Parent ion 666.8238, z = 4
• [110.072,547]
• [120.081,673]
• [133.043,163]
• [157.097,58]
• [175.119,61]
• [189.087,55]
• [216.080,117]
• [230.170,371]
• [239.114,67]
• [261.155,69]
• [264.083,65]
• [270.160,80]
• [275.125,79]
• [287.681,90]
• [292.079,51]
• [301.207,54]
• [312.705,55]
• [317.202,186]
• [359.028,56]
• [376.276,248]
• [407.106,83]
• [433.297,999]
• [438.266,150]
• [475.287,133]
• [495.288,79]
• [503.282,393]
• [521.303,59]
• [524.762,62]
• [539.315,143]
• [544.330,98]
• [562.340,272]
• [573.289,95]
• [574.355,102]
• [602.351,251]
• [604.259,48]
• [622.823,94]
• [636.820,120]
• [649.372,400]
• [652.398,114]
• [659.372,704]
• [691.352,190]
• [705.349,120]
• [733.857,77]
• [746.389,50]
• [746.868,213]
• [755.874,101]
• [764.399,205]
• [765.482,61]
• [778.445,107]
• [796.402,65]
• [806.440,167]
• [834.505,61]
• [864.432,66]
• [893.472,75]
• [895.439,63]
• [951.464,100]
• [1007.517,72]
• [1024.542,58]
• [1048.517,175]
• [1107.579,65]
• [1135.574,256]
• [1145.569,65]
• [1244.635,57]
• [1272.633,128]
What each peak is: 110.072 (immonium H), 120.081 (immonium F), 133.043 (immonium C(cam)), 157.097 (int(VG)), 230.170 (tag ion), 239.114 (int(HT)), 264.083 (int(C(cam)M-CO)), 275.125 (int(HH)), 292.079 (int(C(cam)M)), 317.202 (b1), 376.276 (y1), 407.106 (int(C(cam)MD)), 433.297 (y2), 475.287 (a2), 503.282 (b2), 544.330 (y3-H2O), 562.340 (y3), 574.355 (a3), 602.351 (b3), 636.820 (b10++), 649.372 (y4), 659.372 (b4), 705.349 (b11++), 746.389 (y5-H2O), 746.868 (b12-H2O++), 755.874 (b12++), 764.399 (y5), 778.445 (a5), 796.402 (b13-H2O++), 806.440 (b5), 893.472 (b6), 895.439 (y6), 1007.517 (b8), 1107.579 (a9), 1135.574 (b9), 1244.635 (a10), 1272.633 (b10)
Proposed sequence: (tmt)-SWVGFSGGQHHTVC(cam)MDSEGK(tmt)
Reliability: almost certain, 99%
Not ruled out: n/a
Calculated monoisotopic mass: 2663.2626 Da; Precursor mass error: +1.3 ppm; Matched intensity: 77%; Cleavages seen: 17 of 19; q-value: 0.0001; Protein's organism: Homo sapiens; Precursor neutral mass: 2663.266 Da
Likely co-fragmented peptide: (tmt)-AHTLLSPPSANNATFAR (3+, m/z 666.36): 175.119 (y1), 438.266 (b2), 539.315 (b3), 652.398 (b4), 765.482 (b5), 864.432 (y8), 951.464 (y9), 1048.517 (y10), 1145.569 (y11)

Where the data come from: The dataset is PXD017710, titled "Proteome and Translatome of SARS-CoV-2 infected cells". Sample origin: Homo sapiens. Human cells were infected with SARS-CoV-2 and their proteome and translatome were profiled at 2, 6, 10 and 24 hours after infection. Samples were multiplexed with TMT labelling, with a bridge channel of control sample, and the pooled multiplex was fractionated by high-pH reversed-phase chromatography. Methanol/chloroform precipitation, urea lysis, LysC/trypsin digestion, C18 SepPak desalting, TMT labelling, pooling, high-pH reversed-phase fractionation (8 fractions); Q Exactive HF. Recorded for this sample: run type: fraction series; material: cells; fraction: 8. Digestion: trypsin. MS instrument: Q Exactive HF | fragmentation: HCD.